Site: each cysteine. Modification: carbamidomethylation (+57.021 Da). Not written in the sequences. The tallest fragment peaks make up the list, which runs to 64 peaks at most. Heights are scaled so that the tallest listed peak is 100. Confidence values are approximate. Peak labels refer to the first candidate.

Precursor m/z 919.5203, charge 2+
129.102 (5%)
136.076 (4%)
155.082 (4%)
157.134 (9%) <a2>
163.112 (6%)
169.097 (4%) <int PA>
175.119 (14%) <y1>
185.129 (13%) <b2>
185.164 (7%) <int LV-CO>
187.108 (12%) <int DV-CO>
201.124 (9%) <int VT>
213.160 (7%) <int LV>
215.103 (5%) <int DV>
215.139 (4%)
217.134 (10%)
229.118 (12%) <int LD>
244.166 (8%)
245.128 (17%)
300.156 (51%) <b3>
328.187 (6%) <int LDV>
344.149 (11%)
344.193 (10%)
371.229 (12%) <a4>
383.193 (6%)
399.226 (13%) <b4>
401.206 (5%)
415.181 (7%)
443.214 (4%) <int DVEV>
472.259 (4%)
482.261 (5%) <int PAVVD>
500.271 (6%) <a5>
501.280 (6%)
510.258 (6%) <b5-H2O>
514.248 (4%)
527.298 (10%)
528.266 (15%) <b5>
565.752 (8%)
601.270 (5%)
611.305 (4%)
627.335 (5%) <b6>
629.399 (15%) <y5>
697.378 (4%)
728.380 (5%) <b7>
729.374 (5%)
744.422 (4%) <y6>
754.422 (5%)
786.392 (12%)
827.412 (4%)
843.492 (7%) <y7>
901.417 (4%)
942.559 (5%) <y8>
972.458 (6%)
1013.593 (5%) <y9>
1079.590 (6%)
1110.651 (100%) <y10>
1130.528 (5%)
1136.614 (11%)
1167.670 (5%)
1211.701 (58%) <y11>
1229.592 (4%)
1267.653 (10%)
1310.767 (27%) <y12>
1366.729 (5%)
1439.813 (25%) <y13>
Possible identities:
#1 ALDVEVTPAVVDLLVER (confident)
Modifications: none | Molecular formula: C82H140N20O27 | Cleavages seen: 12 of 16 | Protein: ClpA/B family protein (MXAN_1484, Q1DC82) | Residues: 539-555 | Precursor neutral mass: 1837.026 Da | Stretches of unproven order: A1-L2, L13-E16

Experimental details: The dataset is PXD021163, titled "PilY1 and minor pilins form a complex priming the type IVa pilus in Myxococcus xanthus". The sample under study is from Myxococcus xanthus DK 1622. Experimental condition: strain: DK1622 derivative. The sample was digested using trypsin. Data acquired on Q Exactive.